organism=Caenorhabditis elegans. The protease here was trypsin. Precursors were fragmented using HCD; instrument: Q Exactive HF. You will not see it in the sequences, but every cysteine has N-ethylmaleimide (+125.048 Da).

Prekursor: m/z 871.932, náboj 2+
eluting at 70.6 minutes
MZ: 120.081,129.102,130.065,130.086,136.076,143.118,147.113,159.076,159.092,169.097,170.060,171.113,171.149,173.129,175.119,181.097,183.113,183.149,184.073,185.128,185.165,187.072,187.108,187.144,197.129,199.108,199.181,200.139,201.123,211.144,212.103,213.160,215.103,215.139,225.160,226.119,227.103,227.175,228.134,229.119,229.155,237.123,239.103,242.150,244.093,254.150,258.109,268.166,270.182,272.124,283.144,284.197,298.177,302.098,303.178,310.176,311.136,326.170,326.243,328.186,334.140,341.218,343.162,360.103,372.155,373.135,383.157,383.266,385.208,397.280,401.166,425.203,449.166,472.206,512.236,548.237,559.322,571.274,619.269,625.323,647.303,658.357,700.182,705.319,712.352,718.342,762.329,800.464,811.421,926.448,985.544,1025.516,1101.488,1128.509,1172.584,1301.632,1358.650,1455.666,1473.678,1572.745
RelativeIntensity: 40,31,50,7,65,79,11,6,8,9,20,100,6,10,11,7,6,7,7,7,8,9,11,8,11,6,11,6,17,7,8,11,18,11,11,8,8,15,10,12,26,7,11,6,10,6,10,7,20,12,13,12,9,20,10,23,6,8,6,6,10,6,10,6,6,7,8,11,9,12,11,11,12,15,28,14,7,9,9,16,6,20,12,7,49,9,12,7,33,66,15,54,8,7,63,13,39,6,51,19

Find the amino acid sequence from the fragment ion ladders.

A precursor at m/z 871.932 with charge 2+ means a neutral mass of 1741.849 Da.

In the y series, reading runs from the C-terminus and begins at water plus a proton (19.018):
y1 147.113: +128.095 = K
y2 310.176: +163.063 = Y
y3 425.203: +115.027 = D
y4 512.236: +87.033 = S
y5 625.323: +113.087 = L/I
y6 712.352: +87.029 = S
y7 811.421: +99.069 = V
y8 926.448: +115.027 = D
y9 1025.516: +99.068 = V
y10 1172.584: +147.068 = F
y11 1301.632: +129.048 = E
y12 1358.650: +57.018 = G
y13 1473.678: +115.028 = D
y14 1572.745: +99.067 = V
Between the last y ion and the whole peptide (MH+): 170.11 = a gap, perhaps A + V, or G + L/I

Here is the b series, read from the N-terminus and starting from a proton (1.007):
b2 171.113: +170.106 = a gap, perhaps A + V, or G + L/I
b3 270.182: +99.069 = V
b4 385.208: +115.026 = D
b? 571.274: +186.066 = a gap, perhaps W, or A + D, or E + G
b? 718.342: +147.068 = F

These singly charged ions give only part of the sequence: <170.106>VDGEFVDVSLSDYK. Leu and Ile weigh the same, so both are written L.

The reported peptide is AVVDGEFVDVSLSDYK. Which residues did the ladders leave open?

- AV: calculated 170.106, observed 170.106
Total: 1741.841 Da calculated, 1741.849 Da from the precursor.

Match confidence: 99%
Fragment annotation:
  120.081 F immonium
  129.102 y1-H2O
  130.086 y1-NH3
  136.076 Y immonium
  143.118 a2
  147.113 y1
  159.076 int. GE-CO
  169.097 int. VS-H2O
  171.113 b2
  173.129 int. SL-CO
  183.113 int. SL-H2O
  187.072 int. GE
  187.108 int. VS
  201.123 int. SL
  215.103 int. VD
  270.182 b3
  272.124 int. VDG
  302.098 int. DGE
  310.176 y2
  334.140 int. GEF
  385.208 b4
  401.166 int. VDGE
  425.203 y3
  449.166 int. DGEF
  512.236 y4
  571.274 b6
  625.323 y5
  712.352 y6
  718.342 b7
  811.421 y7
  926.448 y8
  1025.516 y9
  1172.584 y10
  1301.632 y11
  1358.650 y12
  1455.666 y13-H2O
  1473.678 y13
  1572.745 y14